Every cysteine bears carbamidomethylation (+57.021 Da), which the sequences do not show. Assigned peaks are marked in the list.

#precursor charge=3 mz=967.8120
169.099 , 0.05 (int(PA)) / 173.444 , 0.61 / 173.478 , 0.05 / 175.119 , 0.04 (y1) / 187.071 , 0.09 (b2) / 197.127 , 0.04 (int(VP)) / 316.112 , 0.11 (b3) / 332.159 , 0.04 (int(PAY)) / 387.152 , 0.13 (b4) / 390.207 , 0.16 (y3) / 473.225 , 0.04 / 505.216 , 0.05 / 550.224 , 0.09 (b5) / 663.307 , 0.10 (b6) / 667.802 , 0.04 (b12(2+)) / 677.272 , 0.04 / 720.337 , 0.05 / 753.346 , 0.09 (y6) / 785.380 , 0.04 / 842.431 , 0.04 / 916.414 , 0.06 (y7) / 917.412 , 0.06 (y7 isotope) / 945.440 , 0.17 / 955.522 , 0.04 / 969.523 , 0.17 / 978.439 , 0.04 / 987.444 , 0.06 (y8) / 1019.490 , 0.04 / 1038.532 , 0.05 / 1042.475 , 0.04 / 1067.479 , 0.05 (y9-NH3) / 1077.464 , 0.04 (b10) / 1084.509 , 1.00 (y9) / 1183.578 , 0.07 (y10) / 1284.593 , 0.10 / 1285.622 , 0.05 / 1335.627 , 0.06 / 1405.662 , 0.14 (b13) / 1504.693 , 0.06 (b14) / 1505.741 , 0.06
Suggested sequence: DAEAYLGEEVKEAVITVPAYFTDSQR (confidence 0.99)
Error: +2.1 ppm
Intensity explained: 59%
Cleavages seen: 16 of 25
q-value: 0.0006
From protein: Chaperone protein DnaK (dnaK, Q8RH05)
Position in protein: 102-127
Organism: Fusobacterium nucleatum
Order not shown by the fragments: D1-A2, G7-V10, K11-E12, I15-T16, F21-D23, S24-Q25

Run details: Biological source: Fusobacterium nucleatum subsp. nucleatum ATCC 23726. Proteins were cut into peptides with trypsin. The peptide ions were fragmented by HCD; the mass spectrometer was Orbitrap Fusion.